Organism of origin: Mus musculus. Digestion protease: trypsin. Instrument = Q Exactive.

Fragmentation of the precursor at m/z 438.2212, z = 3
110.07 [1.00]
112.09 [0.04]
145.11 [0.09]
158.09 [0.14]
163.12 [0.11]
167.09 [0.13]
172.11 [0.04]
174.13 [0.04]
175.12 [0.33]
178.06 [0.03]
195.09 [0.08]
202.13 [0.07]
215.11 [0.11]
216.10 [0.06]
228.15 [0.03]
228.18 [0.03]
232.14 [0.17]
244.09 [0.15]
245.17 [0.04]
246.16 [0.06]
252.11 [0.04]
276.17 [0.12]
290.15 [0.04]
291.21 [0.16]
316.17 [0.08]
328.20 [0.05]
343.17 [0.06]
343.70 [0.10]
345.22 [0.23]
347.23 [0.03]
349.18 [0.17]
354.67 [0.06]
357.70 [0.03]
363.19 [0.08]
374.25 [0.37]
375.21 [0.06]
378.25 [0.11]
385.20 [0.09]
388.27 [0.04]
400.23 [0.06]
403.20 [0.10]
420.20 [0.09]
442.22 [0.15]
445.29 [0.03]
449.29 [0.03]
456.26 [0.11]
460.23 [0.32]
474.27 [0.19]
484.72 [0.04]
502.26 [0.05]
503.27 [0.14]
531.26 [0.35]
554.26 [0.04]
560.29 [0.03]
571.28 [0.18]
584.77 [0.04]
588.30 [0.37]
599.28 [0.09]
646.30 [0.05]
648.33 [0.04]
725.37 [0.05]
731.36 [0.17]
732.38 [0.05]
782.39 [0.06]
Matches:
1. [iTRAQ4plex]-GNSGAGHNEIGR	99%
Molecular formula: C49[13C]3H85N20[15N]O19; Monoisotopic mass: 1311.6402 Da; Precursor mass error: +1.2 ppm; Share of listed intensity explained: 70%; Bonds covered: 11 of 11; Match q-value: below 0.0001; Protein: Cell adhesion molecule CEACAM10 (Ceacam10, Q61400); Location: 70-81; Organism: Mus musculus; Neutral mass: 1311.642 Da; Stretches of unproven order: none
Explained peaks:
mz,ion
110.07,imm H
112.09,imm R-NH3
145.11,whole tag
158.09,y1-NH3
167.09,internal GH-CO
174.13,a1
175.12,y1
195.09,internal GH
202.13,b1
215.11,y2-NH3
216.10,internal SGA
232.14,y2
244.09,internal NE
252.11,internal HN
316.17,b2
328.20,y3-NH3
345.22,y3
354.67,y6-NH3^2
363.19,y6^2
375.21,a3
385.20,b3-H2O
403.20,b3
420.20,b8^2
442.22,b4-H2O
456.26,y4-H2O
460.23,b4
474.27,y4
484.72,b9^2
503.27,a5
531.26,b5
571.28,y5-NH3
588.30,y5
725.37,y6
782.39,y7